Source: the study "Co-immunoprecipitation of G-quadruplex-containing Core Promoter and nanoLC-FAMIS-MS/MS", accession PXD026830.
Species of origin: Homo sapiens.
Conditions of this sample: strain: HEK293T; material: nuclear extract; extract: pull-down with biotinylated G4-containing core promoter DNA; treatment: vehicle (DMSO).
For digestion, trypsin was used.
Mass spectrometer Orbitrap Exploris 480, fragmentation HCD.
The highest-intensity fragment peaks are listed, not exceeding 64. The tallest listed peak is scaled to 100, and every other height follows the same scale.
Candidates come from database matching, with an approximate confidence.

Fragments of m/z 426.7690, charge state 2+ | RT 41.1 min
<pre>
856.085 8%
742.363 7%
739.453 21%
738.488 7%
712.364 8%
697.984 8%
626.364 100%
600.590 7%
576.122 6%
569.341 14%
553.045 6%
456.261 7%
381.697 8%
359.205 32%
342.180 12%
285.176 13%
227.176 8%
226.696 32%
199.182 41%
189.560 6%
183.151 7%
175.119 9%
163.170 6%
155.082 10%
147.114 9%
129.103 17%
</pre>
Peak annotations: 626.364 y6; 199.182 a2; 359.205 y3; 739.453 y7; 569.341 y5; 285.176 y5^2; 342.180 y3-NH3; 155.082 int(GP); 175.119 y1; 227.176 b2
Peptide candidates:
1. ILGPIPSR (98%)
Mods: none; Chemical formula: C39H69N11O10; Monoisotopic mass: 851.5229 Da; Precursor mass error: +0.7 ppm; Bonds covered: 5 of 7; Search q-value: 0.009; Organism: Homo sapiens; Residues the ladder does not order: P4-I5, P6-S7